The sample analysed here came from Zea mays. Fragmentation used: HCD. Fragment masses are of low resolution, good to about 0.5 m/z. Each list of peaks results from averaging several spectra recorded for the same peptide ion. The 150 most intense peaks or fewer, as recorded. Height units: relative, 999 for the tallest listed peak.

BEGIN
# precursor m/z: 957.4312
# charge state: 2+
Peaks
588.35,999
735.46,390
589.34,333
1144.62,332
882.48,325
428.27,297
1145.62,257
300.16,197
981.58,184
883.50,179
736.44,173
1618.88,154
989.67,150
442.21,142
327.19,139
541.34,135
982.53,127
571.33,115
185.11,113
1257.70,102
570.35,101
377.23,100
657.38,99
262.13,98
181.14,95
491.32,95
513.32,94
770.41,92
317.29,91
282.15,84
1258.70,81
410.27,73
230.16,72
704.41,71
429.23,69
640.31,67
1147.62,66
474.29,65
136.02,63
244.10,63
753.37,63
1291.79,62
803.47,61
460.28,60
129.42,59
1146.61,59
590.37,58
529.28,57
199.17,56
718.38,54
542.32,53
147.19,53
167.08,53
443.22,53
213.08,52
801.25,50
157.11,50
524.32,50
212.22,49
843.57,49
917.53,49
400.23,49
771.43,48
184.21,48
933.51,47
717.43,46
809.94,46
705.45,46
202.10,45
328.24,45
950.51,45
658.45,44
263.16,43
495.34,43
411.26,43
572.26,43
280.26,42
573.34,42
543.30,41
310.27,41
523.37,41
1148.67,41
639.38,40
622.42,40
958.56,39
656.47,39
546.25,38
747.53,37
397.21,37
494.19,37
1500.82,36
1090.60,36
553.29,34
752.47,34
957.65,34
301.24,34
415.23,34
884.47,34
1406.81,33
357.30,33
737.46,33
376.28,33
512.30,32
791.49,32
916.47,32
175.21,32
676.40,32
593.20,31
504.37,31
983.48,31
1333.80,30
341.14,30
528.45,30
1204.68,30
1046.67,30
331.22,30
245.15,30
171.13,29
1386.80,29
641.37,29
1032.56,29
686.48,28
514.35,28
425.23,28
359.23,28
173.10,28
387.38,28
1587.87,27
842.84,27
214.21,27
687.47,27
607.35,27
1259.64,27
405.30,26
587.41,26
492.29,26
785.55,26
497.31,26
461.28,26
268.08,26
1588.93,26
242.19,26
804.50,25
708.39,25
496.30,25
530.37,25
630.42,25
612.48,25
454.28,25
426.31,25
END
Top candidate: NDPSDQIYVFFPNDDK [99%]
Chemical formula: C86H120N20O30 | Explained intensity: 53% | Stretches of unproven order: N1-D2
Fragment ions:
147.19,y1
202.10,a2
212.22,b2-H2O
213.08,b2-NH3
230.16,b2
262.13,y2
310.27,b3-NH3
327.19,b3
359.23,y3-H2O
377.23,y3
397.21,b4-NH3
474.29,y4-NH3
491.32,y4
492.29,y4 isotope
512.30,b5-NH3
529.28,b5
530.37,b5 isotope
570.35,y5-H2O
571.33,y5-NH3
572.26,y5-NH3 isotope
588.35,y5
589.34,y5 isotope
639.38,b6-H2O
640.31,b6-NH3
641.37,b6-NH3 isotope
657.38,b6
658.45,b6 isotope
717.43,y6-H2O
718.38,y6-NH3
735.46,y6
736.44,y6 isotope
752.47,b7-H2O
753.37,b7-NH3
770.41,b7
771.43,b7 isotope
882.48,y7
883.50,y7 isotope
916.47,b8-NH3
933.51,b8
981.58,y8
982.53,y8 isotope
1032.56,b9
1144.62,y9
1145.62,y9 isotope
1257.70,y10
1258.70,y10 isotope
1406.81,b12-NH3
1500.82,y12
1587.87,y13
1588.93,y13 isotope